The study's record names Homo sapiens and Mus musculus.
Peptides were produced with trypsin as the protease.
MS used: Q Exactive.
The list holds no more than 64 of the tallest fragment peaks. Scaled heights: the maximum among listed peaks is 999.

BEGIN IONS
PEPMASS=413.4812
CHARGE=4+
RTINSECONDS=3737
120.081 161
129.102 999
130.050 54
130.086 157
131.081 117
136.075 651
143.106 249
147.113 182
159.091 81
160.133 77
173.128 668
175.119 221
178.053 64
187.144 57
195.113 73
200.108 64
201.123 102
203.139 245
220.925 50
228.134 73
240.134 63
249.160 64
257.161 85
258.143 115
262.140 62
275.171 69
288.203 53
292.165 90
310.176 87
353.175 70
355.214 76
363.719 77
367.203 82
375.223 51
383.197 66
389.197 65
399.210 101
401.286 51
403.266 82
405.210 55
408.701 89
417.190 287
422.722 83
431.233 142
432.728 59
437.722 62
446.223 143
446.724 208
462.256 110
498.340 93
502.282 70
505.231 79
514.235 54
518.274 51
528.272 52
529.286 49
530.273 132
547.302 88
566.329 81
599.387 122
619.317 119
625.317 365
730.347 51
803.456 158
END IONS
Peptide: RMELKADQLYKQK
Match confidence: 99%
Formula: C72H123N21O21S | Error: +2.0 ppm | Backbone bonds with an ion: 7 of 12 | Precursor neutral mass: 1649.896 Da | Order taken from the database: R1-E3, K5-D7, Q8-L9
Peak identities: [(129.102, "y1-H2O"), (130.086, "y1-NH3"), (136.075, "immonium Y"), (147.113, "y1"), (257.161, "y2-H2O"), (258.143, "y2-NH3"), (275.171, "y2"), (389.197, "a3"), (403.266, "y3"), (405.210, "int QLY"), (417.190, "b3"), (422.722, "b7^2"), (502.282, "a4"), (530.273, "b4"), (566.329, "y4")]